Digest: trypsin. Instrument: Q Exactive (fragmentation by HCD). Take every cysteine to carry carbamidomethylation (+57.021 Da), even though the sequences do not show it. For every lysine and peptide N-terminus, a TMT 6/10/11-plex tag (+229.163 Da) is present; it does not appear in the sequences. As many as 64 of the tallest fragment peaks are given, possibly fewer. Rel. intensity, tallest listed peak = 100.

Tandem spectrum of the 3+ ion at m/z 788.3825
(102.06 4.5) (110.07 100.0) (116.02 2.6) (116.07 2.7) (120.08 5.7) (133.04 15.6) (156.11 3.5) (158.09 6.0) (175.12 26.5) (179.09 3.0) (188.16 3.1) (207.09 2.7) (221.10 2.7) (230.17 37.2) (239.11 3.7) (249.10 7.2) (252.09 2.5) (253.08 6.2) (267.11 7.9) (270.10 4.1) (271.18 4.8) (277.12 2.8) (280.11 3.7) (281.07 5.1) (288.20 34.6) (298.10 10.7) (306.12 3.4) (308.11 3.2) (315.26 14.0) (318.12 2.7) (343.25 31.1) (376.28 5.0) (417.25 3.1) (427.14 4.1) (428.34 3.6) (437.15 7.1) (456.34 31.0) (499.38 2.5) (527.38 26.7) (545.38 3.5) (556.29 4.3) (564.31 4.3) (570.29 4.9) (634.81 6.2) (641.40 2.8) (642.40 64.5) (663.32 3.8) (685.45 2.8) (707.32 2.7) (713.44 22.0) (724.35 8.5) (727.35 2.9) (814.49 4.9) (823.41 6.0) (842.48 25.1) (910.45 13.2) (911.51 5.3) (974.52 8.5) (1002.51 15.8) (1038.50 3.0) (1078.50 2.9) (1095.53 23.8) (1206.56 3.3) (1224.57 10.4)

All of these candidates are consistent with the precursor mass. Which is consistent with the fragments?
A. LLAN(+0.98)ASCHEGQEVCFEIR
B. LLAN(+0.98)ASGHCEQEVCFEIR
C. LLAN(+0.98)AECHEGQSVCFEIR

C fits best. b and y ions matched to peaks: 11 for A, 11 for B and 21 for C.

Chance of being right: 99%
Explained peaks: {"110.07": "imm. H", "642.40": "b_4", "230.17": "tag ion", "288.20": "y_2", "343.25": "b_1", "456.34": "b_2", "527.38": "b_3", "175.12": "y_1", "842.48": "b_6", "1095.53": "y_9", "713.44": "b_5", "1002.51": "b_7", "133.04": "imm. C(cam)", "315.26": "a_1", "910.45": "y_7", "298.10": "internal CH", "1224.57": "y_10", "724.35": "y_5", "974.52": "a_7", "267.11": "internal HE", "249.10": "internal HE-H2O", "437.15": "internal CFE", "634.81": "b_9++", "158.09": "y_1-NH3", "823.41": "y_6", "120.08": "imm. F", "814.49": "a_6", "570.29": "b_8++", "271.18": "y_2-NH3", "102.06": "imm. E", "564.31": "y_4", "270.10": "internal CH-CO", "427.14": "internal ECH", "663.32": "b_10++", "239.11": "internal HE-CO", "280.11": "internal CF-CO", "428.34": "a_2", "1206.56": "y_10-H2O", "308.11": "internal CF", "417.25": "y_3", "1038.50": "y_8", "727.35": "b_11++", "1078.50": "y_9-NH3", "685.45": "a_5", "277.12": "internal FE", "707.32": "y_5-NH3", "499.38": "a_3"}